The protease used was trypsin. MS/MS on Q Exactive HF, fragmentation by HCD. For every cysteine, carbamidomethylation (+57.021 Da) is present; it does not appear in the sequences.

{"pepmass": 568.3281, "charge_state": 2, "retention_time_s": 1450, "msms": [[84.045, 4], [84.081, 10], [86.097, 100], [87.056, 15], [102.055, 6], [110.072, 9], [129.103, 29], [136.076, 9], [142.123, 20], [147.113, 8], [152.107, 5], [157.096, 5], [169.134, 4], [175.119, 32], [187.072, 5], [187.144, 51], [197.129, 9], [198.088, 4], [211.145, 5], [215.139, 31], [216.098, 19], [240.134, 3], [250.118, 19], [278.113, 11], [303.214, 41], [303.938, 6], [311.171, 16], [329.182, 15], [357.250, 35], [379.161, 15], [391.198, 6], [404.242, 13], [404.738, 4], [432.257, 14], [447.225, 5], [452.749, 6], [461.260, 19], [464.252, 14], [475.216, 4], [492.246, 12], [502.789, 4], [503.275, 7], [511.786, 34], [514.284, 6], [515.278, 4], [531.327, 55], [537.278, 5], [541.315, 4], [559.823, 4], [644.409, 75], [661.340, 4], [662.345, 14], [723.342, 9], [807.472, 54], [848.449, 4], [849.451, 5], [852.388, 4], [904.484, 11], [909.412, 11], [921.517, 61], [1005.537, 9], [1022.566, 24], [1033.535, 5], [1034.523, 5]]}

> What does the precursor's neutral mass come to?
Computed: 1134.642 Da. Method: (m/z − 1.00728) × 2.

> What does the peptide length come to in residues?
Peptide length = 9 residues.

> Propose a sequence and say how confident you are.
ITNYIVEKR (prob. 0.99)

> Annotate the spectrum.
y1 at 175.12; y2 at 303.21; y3 at 432.26; y4 at 531.33; y5 at 644.41; y6 at 807.47; y6^2 at 404.24; y7 at 921.52; y7^2 at 461.26; y8 at 1022.57; y8^2 at 511.79; b2 at 215.14; b3 at 329.18; b4 at 492.25; y7-NH3 at 904.48; y7-NH3^2 at 452.75; y8-NH3 at 1005.54; y8-NH3^2 at 503.28; b2-H2O at 197.13; b3-H2O at 311.17; b4-NH3 at 475.22; a2 at 187.14; a4 at 464.25; int TN-H2O at 198.09; int TN at 216.10; int NY-CO at 250.12; int NY at 278.11; int TNY at 379.16; int NYI at 391.20; imm(E-H2O) at 84.05; imm(K-NH3) at 84.08; imm(L/I) at 86.10; imm(N) at 87.06; imm(E) at 102.06; imm(Y) at 136.08
Likely also present: GGLGEGEYAQR, 2+, precursor 568.77. Ions: y4 at 537.28; y6 at 723.34; y7 at 852.39; y8 at 909.41